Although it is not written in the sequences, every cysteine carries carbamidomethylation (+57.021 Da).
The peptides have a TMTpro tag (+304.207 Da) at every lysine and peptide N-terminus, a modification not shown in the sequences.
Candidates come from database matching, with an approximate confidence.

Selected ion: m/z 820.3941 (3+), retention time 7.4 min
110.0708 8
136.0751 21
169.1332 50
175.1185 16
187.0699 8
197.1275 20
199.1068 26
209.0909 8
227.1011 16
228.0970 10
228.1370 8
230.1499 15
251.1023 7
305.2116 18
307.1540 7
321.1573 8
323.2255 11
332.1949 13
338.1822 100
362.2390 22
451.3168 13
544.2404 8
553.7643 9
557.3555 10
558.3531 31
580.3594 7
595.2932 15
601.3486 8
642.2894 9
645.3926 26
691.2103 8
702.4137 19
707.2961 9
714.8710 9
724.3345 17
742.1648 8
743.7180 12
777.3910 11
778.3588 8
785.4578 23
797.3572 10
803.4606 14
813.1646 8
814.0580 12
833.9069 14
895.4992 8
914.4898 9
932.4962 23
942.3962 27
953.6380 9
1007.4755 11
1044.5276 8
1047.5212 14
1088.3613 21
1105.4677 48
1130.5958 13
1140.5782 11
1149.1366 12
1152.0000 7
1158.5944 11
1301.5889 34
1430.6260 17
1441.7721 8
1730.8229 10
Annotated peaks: 175.1185 (y1 +R), 338.1822 (y2 +Y), 595.2932 (y5 +AAD), 724.3345 (y6 +E), 942.3962 (y8 +SM), 1105.4677 (y9 +Y), 1301.5889 (y11 +PV), 1430.6260 (y12 +E), 362.2390 (b1 +G), 558.3531 (b3 +PV), 645.3926 (b4 +S), 702.4137 (b5 +G), 803.4606 (b6 +T), 932.4962 (b7 +E), 1158.5944 (b9 +PE), 321.1573 (y2-NH3), 707.2961 (y6-NH3), 642.2894 (y11-H2O(2+)), 785.4578 (b6-H2O), 914.4898 (b7-H2O), 1140.5782 (b9-H2O), 169.1332 (internal PV-CO), 187.0699 (internal AD), 197.1275 (internal PV), 199.1068 (internal EP-CO), 209.0909 (internal EP-H2O), 227.1011 (internal EP), 251.1023 (internal YS), 136.0751 (immonium Y)
Rank 1: GPVSGTEPEPVYSMEAADYR, 99%
Calculated mass: 2458.1647 Da; Error: -1.7 ppm; Intensity explained: 64%; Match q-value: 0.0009; Protein: Src substrate cortactin (CTTN, Q14247); Precursor neutral mass: 2458.160 Da; Order not fixed by the main ion series: P2-V3, P10-V11, S13-M14, A16-D18

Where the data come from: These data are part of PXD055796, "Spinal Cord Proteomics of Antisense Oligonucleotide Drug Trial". The sample analysed here came from Homo sapiens. Conditions of this sample: run type: fraction series; material: spinal cord tissue; extract: high-pH reversed-phase peptide fraction; fraction: 43. Protein cleavage by trypsin. For these measurements the instrument was Orbitrap Astral and fragmentation was done by HCD.